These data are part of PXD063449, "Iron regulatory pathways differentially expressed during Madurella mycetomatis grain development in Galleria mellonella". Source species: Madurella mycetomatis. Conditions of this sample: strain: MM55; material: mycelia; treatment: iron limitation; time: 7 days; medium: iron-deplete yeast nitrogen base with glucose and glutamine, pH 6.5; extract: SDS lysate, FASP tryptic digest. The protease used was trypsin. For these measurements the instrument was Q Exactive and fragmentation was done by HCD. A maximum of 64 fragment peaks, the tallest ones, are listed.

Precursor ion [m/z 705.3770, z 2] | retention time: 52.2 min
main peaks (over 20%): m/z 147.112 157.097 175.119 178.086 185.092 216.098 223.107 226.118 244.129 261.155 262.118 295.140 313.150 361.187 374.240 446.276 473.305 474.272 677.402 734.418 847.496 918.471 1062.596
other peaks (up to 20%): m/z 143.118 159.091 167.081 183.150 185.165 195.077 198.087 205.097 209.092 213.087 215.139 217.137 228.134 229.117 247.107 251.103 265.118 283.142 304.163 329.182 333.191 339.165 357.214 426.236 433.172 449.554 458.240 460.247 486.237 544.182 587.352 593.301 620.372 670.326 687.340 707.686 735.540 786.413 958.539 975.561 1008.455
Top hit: YSPSQIGGFVLNK - almost certain, 99%
Modified residues: none
Elemental formula: C65H100N16O19
Mass error: +3.1 ppm
Bond coverage: 11 of 12
Taxon: Madurella mycetomatis
Stretches of unproven order: Y1-S2
Peak annotations:
* 147.112 = y1
* 223.107 = a2
* 228.134 = internal IGG
* 244.129 = y2-NH3
* 251.103 = b2
* 261.155 = y2
* 262.118 = internal GGF
* 295.140 = internal PSQ-H2O
* 304.163 = internal GFV
* 313.150 = internal PSQ
* 329.182 = internal SQI
* 357.214 = y3-NH3
* 361.187 = internal GGFV
* 374.240 = y3
* 426.236 = internal PSQI
* 473.305 = y4
* 474.272 = internal FVLN
* 620.372 = y5
* 677.402 = y6
* 734.418 = y7
* 847.496 = y8
* 958.539 = y9-NH3
* 975.561 = y9
* 1062.596 = y10